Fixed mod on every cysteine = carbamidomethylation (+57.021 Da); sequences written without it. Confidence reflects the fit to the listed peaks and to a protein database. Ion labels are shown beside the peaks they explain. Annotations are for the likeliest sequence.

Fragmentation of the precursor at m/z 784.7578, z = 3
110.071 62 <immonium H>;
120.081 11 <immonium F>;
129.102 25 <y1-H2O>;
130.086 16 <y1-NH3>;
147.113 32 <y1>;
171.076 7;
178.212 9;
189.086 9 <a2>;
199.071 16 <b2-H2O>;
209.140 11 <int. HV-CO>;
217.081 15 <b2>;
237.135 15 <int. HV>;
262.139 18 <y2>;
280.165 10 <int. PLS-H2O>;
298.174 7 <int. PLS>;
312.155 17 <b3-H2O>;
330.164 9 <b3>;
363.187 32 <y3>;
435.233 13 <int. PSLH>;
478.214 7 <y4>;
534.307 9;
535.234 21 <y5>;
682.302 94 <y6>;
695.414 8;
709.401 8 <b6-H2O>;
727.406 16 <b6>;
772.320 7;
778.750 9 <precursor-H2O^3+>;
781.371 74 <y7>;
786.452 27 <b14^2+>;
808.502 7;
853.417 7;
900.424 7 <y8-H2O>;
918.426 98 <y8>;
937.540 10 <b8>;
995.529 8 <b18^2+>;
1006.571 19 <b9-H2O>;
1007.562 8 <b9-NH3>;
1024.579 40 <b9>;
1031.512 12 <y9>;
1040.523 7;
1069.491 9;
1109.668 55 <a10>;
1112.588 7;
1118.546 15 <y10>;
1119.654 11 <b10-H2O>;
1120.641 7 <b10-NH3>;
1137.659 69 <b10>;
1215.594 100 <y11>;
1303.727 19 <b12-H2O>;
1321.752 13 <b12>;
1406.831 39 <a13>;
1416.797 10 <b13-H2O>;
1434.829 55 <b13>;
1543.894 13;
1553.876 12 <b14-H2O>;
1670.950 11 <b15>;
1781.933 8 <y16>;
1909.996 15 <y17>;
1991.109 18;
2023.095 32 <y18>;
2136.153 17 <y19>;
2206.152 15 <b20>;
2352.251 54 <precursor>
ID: ESILQRPLSLPSLHVFGDTDK
Confidence: confident
Error: +1.3 ppm
Share of listed intensity explained: 92%
Cleavages seen: 18 of 20
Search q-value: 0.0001
Neutral mass: 2351.252 Da
Residues whose order the peaks leave open: E1-S2, P7-L8

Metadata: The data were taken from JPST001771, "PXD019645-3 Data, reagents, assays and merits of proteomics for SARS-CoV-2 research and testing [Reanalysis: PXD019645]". Conditions of this sample: material: cells. Protease for the digest: trypsin. Analysis was carried out on Orbitrap Fusion Lumos.